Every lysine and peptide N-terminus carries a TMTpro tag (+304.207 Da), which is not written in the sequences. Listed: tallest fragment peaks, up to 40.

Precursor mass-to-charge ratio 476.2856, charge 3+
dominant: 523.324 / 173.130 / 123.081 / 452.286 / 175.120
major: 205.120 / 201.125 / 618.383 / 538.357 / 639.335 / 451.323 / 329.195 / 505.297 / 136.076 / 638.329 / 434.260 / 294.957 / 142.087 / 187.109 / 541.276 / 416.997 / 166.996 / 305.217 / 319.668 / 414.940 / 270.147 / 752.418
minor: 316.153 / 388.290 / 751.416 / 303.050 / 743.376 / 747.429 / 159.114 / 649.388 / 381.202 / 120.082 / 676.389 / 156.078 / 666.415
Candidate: FAHTQSK, 98%
Chemical formula: C52[13C]14H105N13[15N]4O17 | Error: +8.7 ppm | Bond coverage: 5 of 6 | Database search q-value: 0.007 | Protein: Complement component C8 beta chain (C8b, Q8BH35) | Protein's organism: Mus musculus
Peak annotations:
523.324  b2
452.286  b1
538.357  y2
451.323  y1
305.217  cleaved tag
649.388  y3-NH3
120.082  imm(F)
666.415  y3

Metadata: Sample from Mus musculus. Conditions of this sample: run type: fraction series; material: hippocampus; fraction: 13. The proteins had been digested by trypsin. Measured on Orbitrap Exploris 480 (HCD).